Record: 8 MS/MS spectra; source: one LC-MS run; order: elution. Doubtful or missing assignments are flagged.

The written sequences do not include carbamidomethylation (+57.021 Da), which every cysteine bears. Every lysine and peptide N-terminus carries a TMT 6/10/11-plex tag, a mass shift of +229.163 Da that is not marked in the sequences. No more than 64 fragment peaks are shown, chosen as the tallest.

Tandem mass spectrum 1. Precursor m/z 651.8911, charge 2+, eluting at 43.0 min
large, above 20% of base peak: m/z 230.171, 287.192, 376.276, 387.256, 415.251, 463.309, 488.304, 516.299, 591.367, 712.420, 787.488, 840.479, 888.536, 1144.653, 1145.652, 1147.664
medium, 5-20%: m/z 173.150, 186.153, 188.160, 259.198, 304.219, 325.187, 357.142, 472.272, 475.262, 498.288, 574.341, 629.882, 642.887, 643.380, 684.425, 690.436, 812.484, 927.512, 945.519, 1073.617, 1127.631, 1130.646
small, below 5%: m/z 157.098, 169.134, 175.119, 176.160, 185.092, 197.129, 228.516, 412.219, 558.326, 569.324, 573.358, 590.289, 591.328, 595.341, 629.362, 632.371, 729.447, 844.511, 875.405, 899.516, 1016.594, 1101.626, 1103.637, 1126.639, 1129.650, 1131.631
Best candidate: GQTPVQSK
Confidence: secure
Elemental formula: C51[13C]8H101N13[15N]2O17
Intensity explained: 70%
Identified fragments: 169.13 (int. PV-CO), 197.13 (int. PV), 230.17 (tag ion), 259.20 (a1), 287.19 (b1), 325.19 (int. PVQ), 376.28 (y1), 387.26 (a2), 412.22 (int. PVQS), 415.25 (b2), 463.31 (y2), 488.30 (a3), 498.29 (b3-H2O), 516.30 (b3), 573.36 (y3-H2O), 574.34 (y3-NH3), 591.37 (y3), 595.34 (b4-H2O), 642.89 (p-H2O++), 643.38 (p-NH3++), 684.43 (a5), 690.44 (y4), 712.42 (b5), 787.49 (y5), 812.48 (a6), 840.48 (b6), 888.54 (y6), 899.52 (a7), 927.51 (b7), 1016.59 (y7)

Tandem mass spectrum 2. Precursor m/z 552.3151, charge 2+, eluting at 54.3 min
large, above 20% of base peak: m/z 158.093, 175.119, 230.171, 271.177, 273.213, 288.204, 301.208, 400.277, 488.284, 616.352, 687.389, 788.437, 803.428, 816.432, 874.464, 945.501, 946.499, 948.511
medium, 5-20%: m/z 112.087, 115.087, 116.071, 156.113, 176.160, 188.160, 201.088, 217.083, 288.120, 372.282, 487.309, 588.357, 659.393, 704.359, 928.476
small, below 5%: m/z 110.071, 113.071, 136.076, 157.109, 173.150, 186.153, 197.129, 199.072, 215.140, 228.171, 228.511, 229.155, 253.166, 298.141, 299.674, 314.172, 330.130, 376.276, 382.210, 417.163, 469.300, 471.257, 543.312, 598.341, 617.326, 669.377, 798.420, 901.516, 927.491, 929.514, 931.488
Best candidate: AVSEAELR
Confidence: secure
Elemental formula: C44[13C]4H83N12[15N]O16
Intensity explained: 74%
From protein: Small COPII coat GTPase SAR1 (SAR1, P20606)
Identified fragments: 112.09 (Imm-R-NH3), 157.11 (y1-H2O), 158.09 (y1-NH3), 175.12 (y1), 199.07 (int. SE-H2O), 201.09 (int. EA), 217.08 (int. SE), 230.17 (tag ion), 271.18 (y2-NH3), 273.21 (a1), 288.12 (int. SEA), 288.20 (y2), 301.21 (b1), 314.17 (int. AEL), 330.13 (int. EAE), 372.28 (a2), 400.28 (b2), 417.16 (int. SEAE), 469.30 (b3-H2O), 471.26 (y4-NH3), 487.31 (b3), 488.28 (y4), 543.31 (p-H2O++), 588.36 (a4), 598.34 (b4-H2O), 616.35 (b4), 617.33 (y5), 659.39 (a5), 669.38 (b5-H2O), 687.39 (b5), 704.36 (y6), 788.44 (a6), 798.42 (b6-H2O), 803.43 (y7), 816.43 (b6), 901.52 (a7), 929.51 (b7)

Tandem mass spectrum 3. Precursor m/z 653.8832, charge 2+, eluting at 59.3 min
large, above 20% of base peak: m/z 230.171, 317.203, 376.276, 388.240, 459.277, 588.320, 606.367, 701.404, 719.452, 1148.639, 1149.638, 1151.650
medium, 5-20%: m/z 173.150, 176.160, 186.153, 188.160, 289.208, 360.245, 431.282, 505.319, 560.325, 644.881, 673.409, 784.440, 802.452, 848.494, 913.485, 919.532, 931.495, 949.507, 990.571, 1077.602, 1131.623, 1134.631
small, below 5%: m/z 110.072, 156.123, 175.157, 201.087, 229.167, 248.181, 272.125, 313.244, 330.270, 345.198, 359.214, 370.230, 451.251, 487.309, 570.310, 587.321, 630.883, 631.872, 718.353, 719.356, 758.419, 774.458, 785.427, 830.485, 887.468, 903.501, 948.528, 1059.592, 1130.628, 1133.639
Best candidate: SAAEITEK
Confidence: secure
Elemental formula: C51[13C]8H101N11[15N]2O19
Intensity explained: 72%
Identified fragments: 201.09 (int. AE), 230.17 (tag ion), 272.13 (int. AAE), 289.21 (a1), 317.20 (b1), 360.25 (a2), 370.23 (b2-H2O), 376.28 (y1), 388.24 (b2), 431.28 (a3), 459.28 (b3), 487.31 (y2-H2O), 505.32 (y2), 560.33 (a4), 570.31 (b4-H2O), 588.32 (b4), 606.37 (y3), 644.88 (p-H2O++), 673.41 (a5), 701.40 (b5), 719.45 (y4), 774.46 (a6), 784.44 (b6-H2O), 802.45 (b6), 830.49 (y5-H2O), 848.49 (y5), 903.50 (a7), 913.49 (b7-H2O), 919.53 (y6), 931.50 (b7), 990.57 (y7)

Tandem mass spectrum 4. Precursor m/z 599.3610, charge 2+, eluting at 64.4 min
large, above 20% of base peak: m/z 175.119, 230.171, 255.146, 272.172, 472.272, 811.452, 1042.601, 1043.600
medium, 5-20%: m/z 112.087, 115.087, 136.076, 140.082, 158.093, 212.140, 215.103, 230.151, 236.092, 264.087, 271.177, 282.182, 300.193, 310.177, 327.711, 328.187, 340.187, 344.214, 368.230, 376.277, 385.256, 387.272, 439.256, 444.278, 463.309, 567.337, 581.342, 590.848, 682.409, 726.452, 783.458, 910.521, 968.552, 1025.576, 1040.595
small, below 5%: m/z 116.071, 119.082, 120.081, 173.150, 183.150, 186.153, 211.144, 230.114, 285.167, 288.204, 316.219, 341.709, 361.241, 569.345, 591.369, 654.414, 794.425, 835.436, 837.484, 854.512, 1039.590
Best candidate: NQPIEVIR
Confidence: secure
Elemental formula: C50[13C]4H93N14[15N]O15
Intensity explained: 41%
From protein: Citrate/oxoglutarate carrier protein (YHM2, Q04013)
Identified fragments: 112.09 (Imm-R-NH3), 158.09 (y1-NH3), 175.12 (y1), 230.17 (tag ion), 271.18 (y2-NH3), 288.20 (y2), 316.22 (a1), 340.19 (int. PIE), 344.21 (b1), 387.27 (y3), 439.26 (int. PIEV), 444.28 (a2), 472.27 (b2), 590.85 (p-NH3++), 654.41 (a4), 682.41 (b4), 726.45 (y6), 783.46 (a5), 794.43 (b5-NH3), 811.45 (b5), 837.48 (y7-NH3), 854.51 (y7), 910.52 (b6)

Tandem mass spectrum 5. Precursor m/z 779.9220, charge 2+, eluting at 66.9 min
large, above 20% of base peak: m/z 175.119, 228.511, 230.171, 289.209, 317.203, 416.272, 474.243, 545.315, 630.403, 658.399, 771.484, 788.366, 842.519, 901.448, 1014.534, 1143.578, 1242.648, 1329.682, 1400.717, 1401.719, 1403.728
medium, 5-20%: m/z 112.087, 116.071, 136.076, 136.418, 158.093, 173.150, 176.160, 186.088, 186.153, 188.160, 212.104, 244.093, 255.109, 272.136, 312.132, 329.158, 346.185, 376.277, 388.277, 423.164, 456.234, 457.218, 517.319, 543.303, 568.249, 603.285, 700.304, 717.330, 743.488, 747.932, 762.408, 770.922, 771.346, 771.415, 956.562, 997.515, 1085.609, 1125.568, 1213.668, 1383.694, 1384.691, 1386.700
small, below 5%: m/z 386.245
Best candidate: SVEIIANEQGNR
Confidence: secure
Elemental formula: C62[13C]4H112N19[15N]O23
Intensity explained: 72%
Identified fragments: 112.09 (Imm-R-NH3), 158.09 (y1-NH3), 175.12 (y1), 186.09 (int. AN), 230.17 (tag ion), 244.09 (int. NE), 272.14 (y2-NH3), 289.21 (a1), 317.20 (b1), 329.16 (y3-NH3), 346.19 (y3), 388.28 (a2), 416.27 (b2), 456.23 (y4-H2O), 457.22 (y4-NH3), 474.24 (y4), 517.32 (a3), 545.32 (b3), 603.29 (y5), 630.40 (a4), 658.40 (b4), 700.30 (y6-NH3), 717.33 (y6), 743.49 (a5), 770.92 (p-H2O++), 771.35 (y7-NH3), 771.42 (p-NH3++), 771.48 (b5), 788.37 (y7), 842.52 (b6), 901.45 (y8), 956.56 (b7), 997.52 (y9-NH3), 1014.53 (y9), 1085.61 (b8), 1125.57 (y10-H2O), 1143.58 (y10), 1213.67 (b9), 1242.65 (y11)

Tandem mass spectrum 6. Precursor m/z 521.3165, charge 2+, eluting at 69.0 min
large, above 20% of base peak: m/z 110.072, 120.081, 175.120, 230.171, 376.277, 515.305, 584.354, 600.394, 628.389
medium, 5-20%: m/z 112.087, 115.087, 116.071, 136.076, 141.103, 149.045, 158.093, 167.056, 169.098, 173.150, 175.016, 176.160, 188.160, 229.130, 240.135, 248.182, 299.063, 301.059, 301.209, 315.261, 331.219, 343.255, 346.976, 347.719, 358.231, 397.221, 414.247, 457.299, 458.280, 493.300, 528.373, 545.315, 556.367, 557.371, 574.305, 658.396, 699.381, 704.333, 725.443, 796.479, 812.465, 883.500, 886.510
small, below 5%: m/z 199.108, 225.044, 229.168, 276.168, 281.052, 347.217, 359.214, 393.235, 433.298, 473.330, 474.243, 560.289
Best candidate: IDGLPAAR
Confidence: secure
Elemental formula: C43[13C]4H81N12[15N]O13
Intensity explained: 46%
From protein: Transmembrane 9 superfamily member 1 (EMP70, P32802)
Identified fragments: 112.09 (Imm-R-NH3), 158.09 (y1-NH3), 175.12 (y1), 229.13 (y2-NH3), 230.17 (tag ion), 240.14 (int. PAA), 315.26 (a1), 343.26 (b1), 397.22 (y4-NH3), 414.25 (y4), 458.28 (b2), 515.31 (b3), 584.35 (y6), 600.39 (a4), 628.39 (b4), 699.38 (y7), 725.44 (b5), 796.48 (b6)

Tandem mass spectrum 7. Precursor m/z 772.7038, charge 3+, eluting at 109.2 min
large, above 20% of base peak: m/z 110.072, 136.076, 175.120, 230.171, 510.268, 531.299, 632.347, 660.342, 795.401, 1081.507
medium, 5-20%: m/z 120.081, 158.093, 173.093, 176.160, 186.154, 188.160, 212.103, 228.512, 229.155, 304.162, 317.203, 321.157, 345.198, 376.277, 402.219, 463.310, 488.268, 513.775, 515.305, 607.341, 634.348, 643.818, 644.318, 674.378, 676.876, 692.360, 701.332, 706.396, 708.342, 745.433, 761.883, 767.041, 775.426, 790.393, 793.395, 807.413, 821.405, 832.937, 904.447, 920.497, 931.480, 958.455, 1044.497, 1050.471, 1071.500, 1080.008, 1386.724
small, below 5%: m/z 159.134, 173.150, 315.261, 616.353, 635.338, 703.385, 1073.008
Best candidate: GDLTSPDDMENAINESK, carrying a sodium ion in place of a proton (+21.982 Da) at an undetermined site
Confidence: uncertain
Identified fragments: 230.17 (tag ion), 376.28 (y1), 402.22 (b2), 463.31 (y2), 513.78 (y7++), 515.31 (b3), 616.35 (b4), 643.82 (y9++), 644.32 (y9++ isotope), 701.33 (y10++), 703.39 (b5), 767.04 (p-NH3+++)

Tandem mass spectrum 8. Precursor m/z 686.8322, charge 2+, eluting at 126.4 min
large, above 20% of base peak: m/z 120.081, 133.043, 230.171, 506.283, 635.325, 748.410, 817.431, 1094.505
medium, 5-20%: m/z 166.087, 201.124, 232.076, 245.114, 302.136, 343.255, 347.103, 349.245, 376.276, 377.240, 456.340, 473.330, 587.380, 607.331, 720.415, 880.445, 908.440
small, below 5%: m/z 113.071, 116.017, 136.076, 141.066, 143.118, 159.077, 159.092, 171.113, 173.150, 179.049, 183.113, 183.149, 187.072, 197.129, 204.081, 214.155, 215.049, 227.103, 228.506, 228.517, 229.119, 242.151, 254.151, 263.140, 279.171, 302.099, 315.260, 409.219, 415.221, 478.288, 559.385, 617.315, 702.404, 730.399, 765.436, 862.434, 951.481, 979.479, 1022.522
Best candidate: FEELCADLF
Confidence: secure
Elemental formula: C60[13C]4H94N11[15N]O19S
Intensity explained: 74%
Identified fragments: 120.08 (Imm-F), 133.04 (Imm-C(cam)), 159.08 (int. AD-CO), 166.09 (y1), 187.07 (int. AD), 201.12 (int. DL-CO), 204.08 (int. CA-CO), 229.12 (int. DL), 230.17 (tag ion), 232.08 (int. CA), 279.17 (y2), 347.10 (int. CAD), 349.25 (a1), 377.24 (b1), 478.29 (a2), 506.28 (b2), 607.33 (a3), 617.32 (b3-H2O), 635.33 (b3), 720.42 (a4), 730.40 (b4-H2O), 748.41 (b4), 880.45 (a5), 908.44 (b5), 951.48 (a6), 979.48 (b6), 1094.51 (b7)

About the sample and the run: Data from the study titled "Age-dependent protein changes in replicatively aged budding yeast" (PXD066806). The sample was prepared from Saccharomyces cerevisiae. Cleavage enzyme: trypsin. These spectra were measured on Q Exactive.